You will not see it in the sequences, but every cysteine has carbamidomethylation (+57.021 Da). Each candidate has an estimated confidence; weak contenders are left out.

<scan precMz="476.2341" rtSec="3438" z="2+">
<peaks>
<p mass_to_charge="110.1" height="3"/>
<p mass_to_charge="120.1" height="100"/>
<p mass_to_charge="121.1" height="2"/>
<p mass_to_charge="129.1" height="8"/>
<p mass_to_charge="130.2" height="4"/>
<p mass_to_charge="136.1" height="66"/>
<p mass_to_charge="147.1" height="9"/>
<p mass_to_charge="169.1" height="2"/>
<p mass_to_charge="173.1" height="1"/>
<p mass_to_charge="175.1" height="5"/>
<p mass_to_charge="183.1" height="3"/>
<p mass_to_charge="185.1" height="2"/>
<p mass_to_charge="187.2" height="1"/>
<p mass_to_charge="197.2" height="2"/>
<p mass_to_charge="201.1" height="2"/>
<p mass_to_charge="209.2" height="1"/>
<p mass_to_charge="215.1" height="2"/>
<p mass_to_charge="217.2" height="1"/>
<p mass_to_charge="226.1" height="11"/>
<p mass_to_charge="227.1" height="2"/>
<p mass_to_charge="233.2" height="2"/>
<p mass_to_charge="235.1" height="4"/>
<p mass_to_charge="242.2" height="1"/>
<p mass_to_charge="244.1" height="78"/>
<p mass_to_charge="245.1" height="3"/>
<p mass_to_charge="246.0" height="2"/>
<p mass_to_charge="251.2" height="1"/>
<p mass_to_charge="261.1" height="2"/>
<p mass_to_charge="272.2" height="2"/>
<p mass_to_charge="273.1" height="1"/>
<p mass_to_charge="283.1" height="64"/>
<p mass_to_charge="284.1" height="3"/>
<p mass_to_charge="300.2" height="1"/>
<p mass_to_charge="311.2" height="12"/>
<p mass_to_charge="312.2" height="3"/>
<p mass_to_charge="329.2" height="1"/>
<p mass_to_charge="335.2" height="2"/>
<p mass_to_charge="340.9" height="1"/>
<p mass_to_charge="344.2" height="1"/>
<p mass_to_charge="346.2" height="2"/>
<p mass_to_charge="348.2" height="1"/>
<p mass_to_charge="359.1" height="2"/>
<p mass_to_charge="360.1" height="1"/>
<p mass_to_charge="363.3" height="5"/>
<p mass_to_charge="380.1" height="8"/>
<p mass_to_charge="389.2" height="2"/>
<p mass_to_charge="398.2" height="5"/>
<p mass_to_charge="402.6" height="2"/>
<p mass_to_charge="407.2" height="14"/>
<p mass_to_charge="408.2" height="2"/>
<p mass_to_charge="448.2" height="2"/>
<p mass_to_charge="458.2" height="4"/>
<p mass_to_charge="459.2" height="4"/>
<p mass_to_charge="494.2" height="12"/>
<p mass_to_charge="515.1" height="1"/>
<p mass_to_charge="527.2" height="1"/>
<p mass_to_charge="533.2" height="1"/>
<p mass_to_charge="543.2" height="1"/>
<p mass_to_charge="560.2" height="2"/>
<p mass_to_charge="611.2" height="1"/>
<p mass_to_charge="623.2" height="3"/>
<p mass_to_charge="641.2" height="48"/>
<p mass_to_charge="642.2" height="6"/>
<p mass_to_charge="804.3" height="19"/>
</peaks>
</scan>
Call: FYFSYPK [0.99]
Modified residues: none | Formula: C50H62N8O11 | Calculated mass: 950.4538 Da | Cleavages seen: 6 of 6 | Protein: Uncharacterized protein (SPN3US_0029, G5DEC2) | Position in protein: 123-129 | Precursor neutral mass: 950.454 Da | Order not shown by the fragments: none
Assignments:
* 129.1 = y1-H2O
* 136.1 = imm Y
* 147.1 = y1
* 226.1 = y2-H2O
* 244.1 = y2
* 283.1 = a2
* 311.2 = b2
* 407.2 = y3
* 408.2 = y3 isotope
* 458.2 = b3
* 494.2 = y4
* 641.2 = y5
* 642.2 = y5 isotope
* 804.3 = y6

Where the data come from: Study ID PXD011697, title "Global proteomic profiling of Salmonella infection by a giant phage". The sample was sourced from Salmonella phage SPN3US. Sample conditions: material: cells; medium: M9CA medium with glucose. Digestion was done with trypsin. The mass spectrometer was Orbitrap Fusion Lumos. Fragment masses are of low resolution, good to about 0.5 m/z.